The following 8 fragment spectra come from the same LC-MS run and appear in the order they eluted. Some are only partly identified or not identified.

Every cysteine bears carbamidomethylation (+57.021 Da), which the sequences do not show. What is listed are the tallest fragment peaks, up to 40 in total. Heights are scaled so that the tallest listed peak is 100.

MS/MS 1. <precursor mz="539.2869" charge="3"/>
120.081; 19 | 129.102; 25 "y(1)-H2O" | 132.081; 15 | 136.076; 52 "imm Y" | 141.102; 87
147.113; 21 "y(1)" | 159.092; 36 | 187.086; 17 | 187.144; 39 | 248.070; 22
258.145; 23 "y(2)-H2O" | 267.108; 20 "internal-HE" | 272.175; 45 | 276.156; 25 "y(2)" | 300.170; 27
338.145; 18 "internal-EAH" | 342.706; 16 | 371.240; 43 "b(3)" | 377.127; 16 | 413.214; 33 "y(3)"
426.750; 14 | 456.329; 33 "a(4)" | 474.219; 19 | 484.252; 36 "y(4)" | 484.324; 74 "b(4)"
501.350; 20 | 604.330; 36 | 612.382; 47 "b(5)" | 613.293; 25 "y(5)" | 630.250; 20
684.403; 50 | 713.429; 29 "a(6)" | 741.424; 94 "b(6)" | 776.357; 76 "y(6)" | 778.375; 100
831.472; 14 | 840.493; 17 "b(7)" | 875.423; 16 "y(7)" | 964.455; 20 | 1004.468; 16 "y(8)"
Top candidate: R(me)ISIQEVYEAHEK
Certainty: good, 85%
Next best: other [speculative, 15%]
Matched intensity: 53%
Precursor neutral mass: 1614.839 Da

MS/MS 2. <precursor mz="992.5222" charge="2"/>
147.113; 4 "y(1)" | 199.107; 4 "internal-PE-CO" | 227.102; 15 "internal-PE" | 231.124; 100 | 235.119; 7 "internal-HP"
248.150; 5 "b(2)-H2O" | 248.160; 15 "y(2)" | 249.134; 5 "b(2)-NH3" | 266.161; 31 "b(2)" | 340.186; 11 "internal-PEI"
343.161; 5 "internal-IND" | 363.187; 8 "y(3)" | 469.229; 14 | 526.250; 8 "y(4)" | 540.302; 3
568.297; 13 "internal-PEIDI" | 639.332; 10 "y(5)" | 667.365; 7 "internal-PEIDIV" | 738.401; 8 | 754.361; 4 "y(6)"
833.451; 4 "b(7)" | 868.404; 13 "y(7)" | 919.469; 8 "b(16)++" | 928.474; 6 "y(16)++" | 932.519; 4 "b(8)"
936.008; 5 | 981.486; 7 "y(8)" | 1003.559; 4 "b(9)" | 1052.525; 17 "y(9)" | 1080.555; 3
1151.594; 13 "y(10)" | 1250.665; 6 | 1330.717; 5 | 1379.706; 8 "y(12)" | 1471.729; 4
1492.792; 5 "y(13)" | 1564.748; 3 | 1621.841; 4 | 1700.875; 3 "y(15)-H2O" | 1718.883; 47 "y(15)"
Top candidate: KHPEIDIVAINDLYDTK
Certainty: firm, 99%
Matched intensity: 65%
Precursor neutral mass: 1983.030 Da
Termini: one end was not made by the enzyme

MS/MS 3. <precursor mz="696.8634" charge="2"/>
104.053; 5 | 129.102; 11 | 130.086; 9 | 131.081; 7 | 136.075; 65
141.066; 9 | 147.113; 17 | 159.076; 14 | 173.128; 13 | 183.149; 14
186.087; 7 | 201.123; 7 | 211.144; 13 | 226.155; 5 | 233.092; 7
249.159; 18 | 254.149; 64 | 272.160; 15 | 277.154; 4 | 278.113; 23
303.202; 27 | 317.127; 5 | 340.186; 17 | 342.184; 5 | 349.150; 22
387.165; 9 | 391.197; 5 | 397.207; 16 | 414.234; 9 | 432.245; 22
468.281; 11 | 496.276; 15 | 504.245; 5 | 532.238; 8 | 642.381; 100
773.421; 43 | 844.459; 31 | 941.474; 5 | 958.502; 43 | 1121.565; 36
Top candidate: no confident match
Precursor neutral mass: 1391.712 Da

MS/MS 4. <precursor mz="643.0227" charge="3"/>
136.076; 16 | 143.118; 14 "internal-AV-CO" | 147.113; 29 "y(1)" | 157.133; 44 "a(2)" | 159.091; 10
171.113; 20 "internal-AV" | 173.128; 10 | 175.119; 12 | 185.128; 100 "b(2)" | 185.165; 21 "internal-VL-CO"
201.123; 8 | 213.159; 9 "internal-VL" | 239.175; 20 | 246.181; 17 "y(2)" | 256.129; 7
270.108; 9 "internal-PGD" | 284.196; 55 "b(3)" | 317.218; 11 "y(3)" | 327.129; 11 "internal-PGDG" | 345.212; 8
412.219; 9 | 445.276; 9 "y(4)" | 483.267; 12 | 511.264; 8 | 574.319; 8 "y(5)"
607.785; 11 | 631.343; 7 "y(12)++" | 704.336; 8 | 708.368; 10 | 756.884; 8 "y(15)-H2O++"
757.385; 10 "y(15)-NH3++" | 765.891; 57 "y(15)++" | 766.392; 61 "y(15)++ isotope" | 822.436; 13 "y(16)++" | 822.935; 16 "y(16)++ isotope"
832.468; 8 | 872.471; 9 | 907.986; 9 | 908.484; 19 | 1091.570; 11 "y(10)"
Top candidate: IAVLPGDGIGPEVIEQAVK plus a sodium ion in place of a proton (+21.982 Da), site not determined
Certainty: good, 90%
Precursor neutral mass: 1926.046 Da

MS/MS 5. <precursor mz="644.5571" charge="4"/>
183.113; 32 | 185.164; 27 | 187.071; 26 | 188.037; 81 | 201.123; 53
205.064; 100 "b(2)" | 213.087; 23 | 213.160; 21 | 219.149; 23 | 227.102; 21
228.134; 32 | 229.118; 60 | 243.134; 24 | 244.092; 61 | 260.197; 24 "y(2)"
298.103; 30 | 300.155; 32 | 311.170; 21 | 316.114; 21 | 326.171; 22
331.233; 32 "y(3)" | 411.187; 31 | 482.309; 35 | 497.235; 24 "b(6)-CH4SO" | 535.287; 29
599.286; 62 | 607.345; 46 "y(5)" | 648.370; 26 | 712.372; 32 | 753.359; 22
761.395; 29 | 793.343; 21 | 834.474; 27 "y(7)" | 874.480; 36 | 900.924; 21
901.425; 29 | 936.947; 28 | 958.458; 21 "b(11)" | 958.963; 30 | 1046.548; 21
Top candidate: GM(ox)LDAGVAGAVFTSPTPDQVFEAIK, carrying a calcium ion in place of two protons (+37.947 Da) at an undetermined site
Certainty: tentative, 40%
Next best: other [tentative, 60%]
Precursor neutral mass: 2574.199 Da

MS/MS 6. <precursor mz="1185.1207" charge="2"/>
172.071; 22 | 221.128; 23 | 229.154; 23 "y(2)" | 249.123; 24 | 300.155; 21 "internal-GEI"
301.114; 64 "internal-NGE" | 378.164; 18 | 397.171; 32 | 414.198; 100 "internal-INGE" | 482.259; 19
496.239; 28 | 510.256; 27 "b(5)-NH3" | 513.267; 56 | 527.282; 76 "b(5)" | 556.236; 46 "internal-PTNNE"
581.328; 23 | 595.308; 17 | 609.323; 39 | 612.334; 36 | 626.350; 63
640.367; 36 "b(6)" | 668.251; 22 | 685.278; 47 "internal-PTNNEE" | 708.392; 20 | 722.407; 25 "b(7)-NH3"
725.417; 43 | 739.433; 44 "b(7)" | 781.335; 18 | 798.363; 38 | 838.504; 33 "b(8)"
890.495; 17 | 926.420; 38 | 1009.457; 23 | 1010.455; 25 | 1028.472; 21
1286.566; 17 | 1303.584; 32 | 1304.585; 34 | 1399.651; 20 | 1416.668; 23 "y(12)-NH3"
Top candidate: IINGEIVVPTNNEELQTFQLP picked at isotope +1
Certainty: tentative, 40%
Next best: IINGEIVVPTN(deam)NEELQTFQLP [speculative, 20%]; IINGEIVVPTNN(deam)EELQTFQLP [speculative, 15%]; IINGEIVVPTNNEELQ(deam)TFQLP [speculative, 5%]; other [speculative, 20%]
The extra dalton could be deamidation or an isotope peak.
Precursor neutral mass: 2368.227 Da (M+1 peak)

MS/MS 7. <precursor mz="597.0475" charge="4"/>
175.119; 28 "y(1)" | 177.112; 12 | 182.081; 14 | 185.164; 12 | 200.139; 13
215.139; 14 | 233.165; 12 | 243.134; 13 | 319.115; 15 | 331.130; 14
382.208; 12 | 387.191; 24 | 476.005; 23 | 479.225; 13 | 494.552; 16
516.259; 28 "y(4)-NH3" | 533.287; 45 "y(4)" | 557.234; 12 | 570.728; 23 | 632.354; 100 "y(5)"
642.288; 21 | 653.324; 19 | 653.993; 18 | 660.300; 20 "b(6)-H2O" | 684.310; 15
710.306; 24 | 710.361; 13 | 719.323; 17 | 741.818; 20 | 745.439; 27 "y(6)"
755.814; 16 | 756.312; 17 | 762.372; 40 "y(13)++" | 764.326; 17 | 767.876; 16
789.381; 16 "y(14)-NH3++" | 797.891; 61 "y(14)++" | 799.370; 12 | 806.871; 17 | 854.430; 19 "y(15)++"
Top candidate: QEGISYIAGAELPCLIVNIMR and a calcium ion in place of two protons (+37.947 Da), position not fixed by the fragments
Certainty: tentative, 40%
Next best: other [tentative, 60%]
Precursor neutral mass: 2384.161 Da

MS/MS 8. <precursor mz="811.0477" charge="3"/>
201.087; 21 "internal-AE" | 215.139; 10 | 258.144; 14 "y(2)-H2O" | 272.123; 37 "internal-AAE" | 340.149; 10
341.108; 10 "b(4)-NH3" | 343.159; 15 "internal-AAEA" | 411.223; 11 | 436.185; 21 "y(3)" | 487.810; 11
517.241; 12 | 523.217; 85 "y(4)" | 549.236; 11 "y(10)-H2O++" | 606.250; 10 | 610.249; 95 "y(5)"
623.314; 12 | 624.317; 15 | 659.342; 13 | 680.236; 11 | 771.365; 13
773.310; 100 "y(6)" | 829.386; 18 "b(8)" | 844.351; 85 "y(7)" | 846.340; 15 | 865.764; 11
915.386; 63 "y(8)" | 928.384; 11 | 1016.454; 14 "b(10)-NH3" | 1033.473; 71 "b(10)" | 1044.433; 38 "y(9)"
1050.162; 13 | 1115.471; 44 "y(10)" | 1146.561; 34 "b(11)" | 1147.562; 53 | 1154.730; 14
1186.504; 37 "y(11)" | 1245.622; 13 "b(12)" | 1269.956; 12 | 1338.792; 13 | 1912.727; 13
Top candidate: N(deam)GANMLNIFGLVAAEAAYSSCEK
Certainty: good, 85%
Next best: NGAN(deam)MLNIFGLVAAEAAYSSCEK [speculative, 10%]
These differ only in where the modification sits.
Matched intensity: 75%
Precursor neutral mass: 2430.121 Da

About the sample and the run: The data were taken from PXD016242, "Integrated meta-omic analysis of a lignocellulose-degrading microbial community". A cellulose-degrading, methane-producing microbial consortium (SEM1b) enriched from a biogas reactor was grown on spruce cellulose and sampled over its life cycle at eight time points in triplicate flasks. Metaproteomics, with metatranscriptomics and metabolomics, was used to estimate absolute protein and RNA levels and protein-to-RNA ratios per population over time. Sample conditions: organism: SEM1b microbial consortium (Ruminiclostridium thermocellum, Coprothermobacter proteolyticus, Methanothermobacter thermautotrophicus and others); material: cells from culture; medium: spruce cellulose medium; time: 13 h. Proteins were digested with trypsin. Recorded with HCD fragmentation (instrument: Q Exactive).